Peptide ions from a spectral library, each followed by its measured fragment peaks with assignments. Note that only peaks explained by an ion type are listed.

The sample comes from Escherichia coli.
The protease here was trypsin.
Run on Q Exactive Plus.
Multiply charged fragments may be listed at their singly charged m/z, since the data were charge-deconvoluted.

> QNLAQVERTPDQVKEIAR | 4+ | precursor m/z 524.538
-----
101.071 <4> <a1>
175.119 <4> <y1>
226.082 <3> <b2-NH3>
246.156 <6> <y2>
308.691 <7> <y5++>
339.168 <10> <b3-NH3>
359.240 <4> <y3>
422.259 <4> <y7++>
481.269 <5> <y12+++>
488.281 <15> <y4>
528.299 <3> <y9++>
616.379 <11> <y5>
617.339 <13> <b16+++>
617.811 <13> <b11-H2O++>
618.338 <19> <y16+++>
721.392 <4> <y12++>
731.374 <4> <b13-H2O++>
826.434 <5> <y14-NH3++>
870.465 <4> <y15++>
1362.667 <16> <b12-H2O>
1540.838 <64> <y13>
1650.885 <39> <y14-H2O>
1668.901 <52> <y14>
1739.942 <100> <y15>
-----
Assignment confidence: confident, 99%

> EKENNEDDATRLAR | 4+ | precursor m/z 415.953
-----
102.055 <14> <a1>
175.119 <7> <y1>
231.062 <2> <DD internal>
240.134 <10> <b2-H2O>
246.154 <3> <y2>
249.661 <1> <y4-NH3++>
258.173 <2> <y4++>
359.240 <5> <y3>
369.177 <3> <b3-H2O>
392.724 <2> <y7-H2O++>
483.222 <4> <b4-H2O>
597.261 <2> <b5-H2O>
599.362 <3> <y5-NH3>
616.389 <20> <y5>
687.427 <59> <y6>
802.455 <66> <y7>
899.466 <6> <y8-H2O>
917.481 <100> <y8>
1028.512 <20> <y9-H2O>
1046.522 <18> <y9>
-----
Assignment confidence: confident, 99%